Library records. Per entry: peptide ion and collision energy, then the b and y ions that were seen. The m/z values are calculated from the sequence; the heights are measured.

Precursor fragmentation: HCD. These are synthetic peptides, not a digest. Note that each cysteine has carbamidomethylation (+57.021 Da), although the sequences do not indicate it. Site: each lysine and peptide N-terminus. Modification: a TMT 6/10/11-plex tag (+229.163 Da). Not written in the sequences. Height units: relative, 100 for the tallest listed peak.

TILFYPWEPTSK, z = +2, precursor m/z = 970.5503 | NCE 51
331.218  100 b1
376.276  9 y1
444.302  67 b2
463.308  9 y2
557.386  35 b3
564.355  4 y3
661.408  9 y4
704.454  7 b4

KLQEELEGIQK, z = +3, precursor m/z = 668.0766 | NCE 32
252.671  4 y2^2+
294.218  8 b1^2+
309.213  2 y3^2+
350.760  9 b2^2+
376.276  32 y1
402.245  2 y5^2+
414.789  23 b3^2+
458.787  1 y6^2+
479.310  30 b4^2+
504.334  60 y2
543.832  100 b5^2+
587.428  6 b1
600.374  66 b6^2+
617.418  13 y3
664.895  96 b7^2+
674.440  68 y4
693.406  84 b8^2+
700.512  3 b2
749.948  35 b9^2+
803.482  39 y5
813.977  17 b10^2+
828.571  3 b3
916.567  19 y6
957.613  4 b4
1045.609  11 y7
1086.656  8 b5
1174.652  8 y8
1199.740  5 b6
1302.710  3 y9
1328.783  5 b7
1385.804  6 b8
1415.794  3 y10
1498.888  3 b9

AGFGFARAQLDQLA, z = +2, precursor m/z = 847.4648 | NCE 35
203.139  2 y2
301.207  10 b1
358.229  4 b2
468.766  5 b7^2+
505.297  5 b3
562.319  3 b4
568.314  6 b9^2+
624.856  3 b10^2+
682.370  100 b11^2+
709.387  8 b5
746.399  31 b12^2+
780.424  6 b6
802.941  18 b13^2+
985.543  2 y9
1189.632  5 y11
1336.701  2 y12
1363.732  2 b11
1393.722  7 y13

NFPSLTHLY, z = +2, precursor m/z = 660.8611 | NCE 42
182.081  6 y1
295.165  3 y2
344.213  51 b1
432.224  6 y3
491.282  100 b2
513.782  2 b7^2+
588.334  7 b3
646.356  1 y5
675.366  77 b4
788.450  66 b5
889.498  56 b6

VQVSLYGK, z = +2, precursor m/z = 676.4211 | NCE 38
329.239  91 b1
376.276  26 y1
433.297  63 y2
457.297  100 b2
556.366  43 b3
596.361  63 y3
643.398  47 b4
709.445  27 y4
756.482  36 b5
796.477  64 y5
895.545  29 y6
919.545  18 b6
976.567  7 b7
1023.604  34 y7

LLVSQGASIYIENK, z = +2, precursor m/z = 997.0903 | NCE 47
343.254  100 b1
376.276  12 y1
456.338  59 b2
490.319  10 y2
555.407  19 b3
619.361  5 y3
642.439  7 b4
732.445  2 y4
770.497  3 b5
827.519  6 b6
895.509  2 y5
898.556  3 b7
985.588  3 b8

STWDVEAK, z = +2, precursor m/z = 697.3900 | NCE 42
317.202  63 b1
376.276  56 y1
418.250  44 b2
447.313  63 y2
576.355  36 y3
604.329  9 b3
675.424  30 y4
719.356  100 b4
790.451  17 y5
818.425  16 b5
947.467  20 b6
976.530  5 y6
1018.504  6 b7
1077.578  3 y7

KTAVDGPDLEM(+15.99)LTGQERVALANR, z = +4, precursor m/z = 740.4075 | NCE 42
175.119  34 y1
289.162  3 y2
294.218  9 b1^2+
344.742  20 b2^2+
360.199  7 y3
380.260  39 b3^2+
400.248  10 y7^2+
429.794  15 b4^2+
464.770  2 y8^2+
473.283  4 y4
487.308  100 b5^2+
515.818  20 b6^2+
544.320  13 y5
557.310  15 y10^2+
587.428  6 b1
607.834  7 y11^2+
621.858  85 b8^2+
643.389  13 y6
664.376  12 y12^2+
678.400  14 b9^2+
688.476  3 b2
742.922  20 b10^2+
759.513  6 b3
858.581  3 b4
973.608  10 b5
1030.630  3 b6

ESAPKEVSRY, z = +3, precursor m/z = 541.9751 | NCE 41
182.081  22 y1
338.182  7 y2
359.213  31 b1
446.245  44 b2
486.300  58 b5^2+
517.282  58 b3
524.283  27 y4
550.821  100 b6^2+
554.322  19 y7^2+
589.840  10 y8^2+
600.355  36 b7^2+
633.356  42 y9^2+
643.871  37 b8^2+
1107.636  18 y7